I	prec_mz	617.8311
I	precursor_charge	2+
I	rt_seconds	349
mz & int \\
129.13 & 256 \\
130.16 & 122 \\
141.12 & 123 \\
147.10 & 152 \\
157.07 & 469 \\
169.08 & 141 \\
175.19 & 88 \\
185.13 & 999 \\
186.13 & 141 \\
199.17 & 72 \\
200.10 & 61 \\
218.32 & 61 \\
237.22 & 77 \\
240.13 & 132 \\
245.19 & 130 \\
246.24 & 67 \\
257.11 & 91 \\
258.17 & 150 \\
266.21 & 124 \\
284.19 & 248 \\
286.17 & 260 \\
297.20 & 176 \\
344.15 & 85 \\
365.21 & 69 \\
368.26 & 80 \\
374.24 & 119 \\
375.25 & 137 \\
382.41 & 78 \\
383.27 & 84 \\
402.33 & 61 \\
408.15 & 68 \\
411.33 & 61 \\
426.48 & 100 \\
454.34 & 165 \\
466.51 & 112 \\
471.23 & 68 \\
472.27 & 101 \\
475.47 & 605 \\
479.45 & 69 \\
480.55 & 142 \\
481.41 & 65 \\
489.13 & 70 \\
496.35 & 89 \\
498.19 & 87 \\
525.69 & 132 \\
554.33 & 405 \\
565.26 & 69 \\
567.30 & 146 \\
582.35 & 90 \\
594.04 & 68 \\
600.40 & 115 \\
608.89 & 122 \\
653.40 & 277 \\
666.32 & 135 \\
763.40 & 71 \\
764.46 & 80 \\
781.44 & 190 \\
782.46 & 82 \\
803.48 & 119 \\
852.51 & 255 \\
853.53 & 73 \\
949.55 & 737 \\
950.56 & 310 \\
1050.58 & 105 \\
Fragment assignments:
mz,ion
147.10,y(1) +K
284.19,y(2) +H
852.51,y(8)
949.55,y(9) +P
475.47,y(9)++
1050.58,y(10) +T
185.13,b(2) +(+26)-SA
286.17,b(3) +T
129.13,y(1)-H2O
266.21,y(2)-H2O
365.21,b(4)-H2O
763.40,b(8)-H2O
157.07,a(2)
258.17,a(3)
554.33,a(6)
383.27,y(3) or b(4)
454.34,y(4) or b(5)
582.35,y(5) or b(6)
653.40,y(6) or b(7)
764.46,y(7)-NH3 or b(8)-NH3
781.44,y(7) or b(8)
608.89,p-H2O++
853.53,y(8) isotope
950.56,y(9) isotope
Likeliest peptide: (+26)-SATPAQAQAVHK 85%
Calculated mass: 1233.6466 Da | Precursor mass error: +0.9 ppm | From protein: Triosephosphate isomerase (tpiA, P0A860) | Position in protein: 177-188 | Species: Escherichia coli | Neutral mass: 1233.648 Da | Order not fixed by the main ion series: S1-A2, A5-V10

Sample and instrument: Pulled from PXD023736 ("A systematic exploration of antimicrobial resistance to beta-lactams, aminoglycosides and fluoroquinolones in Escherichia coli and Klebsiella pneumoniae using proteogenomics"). Organism: Escherichia coli. Experimental condition: material: cell pellet; medium: Mueller-Hinton II broth; time: overnight culture. Proteolysis was carried out with trypsin. These are HCD spectra acquired on Orbitrap Fusion Lumos. Fragments were measured at unit resolution, so match them within 0.5 m/z.